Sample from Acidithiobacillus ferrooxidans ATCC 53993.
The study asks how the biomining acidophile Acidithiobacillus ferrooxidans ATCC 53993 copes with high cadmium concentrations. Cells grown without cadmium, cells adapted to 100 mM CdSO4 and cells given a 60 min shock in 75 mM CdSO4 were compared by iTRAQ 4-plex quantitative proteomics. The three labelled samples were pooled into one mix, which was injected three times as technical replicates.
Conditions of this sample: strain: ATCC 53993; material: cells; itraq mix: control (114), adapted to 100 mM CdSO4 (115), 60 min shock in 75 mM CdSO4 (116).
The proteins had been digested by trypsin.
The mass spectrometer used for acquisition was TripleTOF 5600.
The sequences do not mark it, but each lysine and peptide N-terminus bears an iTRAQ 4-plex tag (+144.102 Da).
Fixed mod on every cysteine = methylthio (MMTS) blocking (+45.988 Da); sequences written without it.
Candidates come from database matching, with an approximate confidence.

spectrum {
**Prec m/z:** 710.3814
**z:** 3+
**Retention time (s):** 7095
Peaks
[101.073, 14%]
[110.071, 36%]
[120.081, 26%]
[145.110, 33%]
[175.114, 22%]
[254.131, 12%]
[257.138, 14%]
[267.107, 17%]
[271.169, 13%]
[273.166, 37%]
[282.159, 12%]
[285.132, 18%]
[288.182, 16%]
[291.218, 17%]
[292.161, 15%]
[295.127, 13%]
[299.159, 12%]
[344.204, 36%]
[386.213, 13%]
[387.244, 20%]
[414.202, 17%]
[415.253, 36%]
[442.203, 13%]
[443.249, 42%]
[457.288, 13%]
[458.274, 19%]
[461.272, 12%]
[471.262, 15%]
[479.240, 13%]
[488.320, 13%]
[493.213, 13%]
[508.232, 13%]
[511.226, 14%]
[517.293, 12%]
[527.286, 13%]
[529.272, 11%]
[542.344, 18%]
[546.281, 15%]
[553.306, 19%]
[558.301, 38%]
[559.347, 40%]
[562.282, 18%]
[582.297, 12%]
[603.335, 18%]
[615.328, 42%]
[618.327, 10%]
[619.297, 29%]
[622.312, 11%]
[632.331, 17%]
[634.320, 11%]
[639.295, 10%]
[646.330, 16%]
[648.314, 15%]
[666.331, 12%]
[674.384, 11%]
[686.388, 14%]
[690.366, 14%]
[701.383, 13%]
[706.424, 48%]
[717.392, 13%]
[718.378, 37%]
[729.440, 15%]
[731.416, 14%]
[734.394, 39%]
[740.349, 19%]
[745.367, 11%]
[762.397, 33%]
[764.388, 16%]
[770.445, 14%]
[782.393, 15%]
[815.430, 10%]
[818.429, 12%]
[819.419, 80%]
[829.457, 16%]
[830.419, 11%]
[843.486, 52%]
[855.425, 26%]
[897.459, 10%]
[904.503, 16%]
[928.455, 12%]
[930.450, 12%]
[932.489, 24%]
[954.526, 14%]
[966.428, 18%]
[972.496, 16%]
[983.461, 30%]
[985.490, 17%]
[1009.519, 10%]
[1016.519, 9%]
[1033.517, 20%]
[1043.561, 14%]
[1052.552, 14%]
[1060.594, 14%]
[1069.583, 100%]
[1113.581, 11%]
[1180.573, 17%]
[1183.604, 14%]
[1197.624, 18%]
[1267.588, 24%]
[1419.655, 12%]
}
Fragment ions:
y4+ 488.320
y5+ +A 559.347
y6+ +F 706.424
y7+ +H 843.486
y9+ +PE 1069.583
y10+ +Q 1197.624
b1+ +Q 273.166
b2+ +A 344.204
b4+ +VD 558.301
b5+ +G 615.328
b6+ +F 762.397
b7+ +G 819.419
b8+ +L 932.489
y8-H2O+ 954.526
y9-NH3+ 1052.552
b6-NH3+ 745.367
a6+ 734.394
a8+ 904.503
imm H 110.071
imm F 120.081
tag ion 145.110
Possible peptides:
1. QAVDGFGLQPEHFATVLR | high
Theoretical neutral mass: 2128.1187 Da; Precursor mass error: +1.7 ppm; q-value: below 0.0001; Measured neutral mass: 2128.122 Da; Order taken from the database: V3-D4, P10-E11, T15-R18